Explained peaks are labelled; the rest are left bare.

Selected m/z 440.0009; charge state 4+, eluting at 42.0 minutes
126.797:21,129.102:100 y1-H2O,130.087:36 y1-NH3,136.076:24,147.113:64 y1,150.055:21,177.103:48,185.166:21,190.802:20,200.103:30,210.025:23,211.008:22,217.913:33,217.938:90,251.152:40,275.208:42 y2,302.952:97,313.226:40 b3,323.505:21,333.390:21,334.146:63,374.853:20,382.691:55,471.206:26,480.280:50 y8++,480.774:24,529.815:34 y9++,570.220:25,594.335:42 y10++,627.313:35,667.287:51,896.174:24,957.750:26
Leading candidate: KALEQEVAQLEKDKK (0.90)
Mods: none
Formula: C76H133N21O26
Calculated monoisotopic mass: 1755.9731 Da
Matched intensity: 32%
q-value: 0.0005
Source protein: Protein Daple (CCDC88C, Q9P219)
Residues: 821-835
Taxon: Homo sapiens
Precursor neutral mass: 1755.974 Da
Stretches of unproven order: K1-L3, E4-Q5, A8-D13

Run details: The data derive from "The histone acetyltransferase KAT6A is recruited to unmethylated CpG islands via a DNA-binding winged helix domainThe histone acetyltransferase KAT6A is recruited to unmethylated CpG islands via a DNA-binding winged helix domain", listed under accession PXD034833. The specimen is from Homo sapiens. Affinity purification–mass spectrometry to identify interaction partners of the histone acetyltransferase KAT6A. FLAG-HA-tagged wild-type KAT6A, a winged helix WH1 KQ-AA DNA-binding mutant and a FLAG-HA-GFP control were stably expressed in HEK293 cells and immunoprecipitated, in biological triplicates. Conditions of this sample: strain: HEK293; material: cells; extract: FLAG immunoprecipitation. Protease used: trypsin. Fragmentation: HCD; instrument: Q Exactive HF.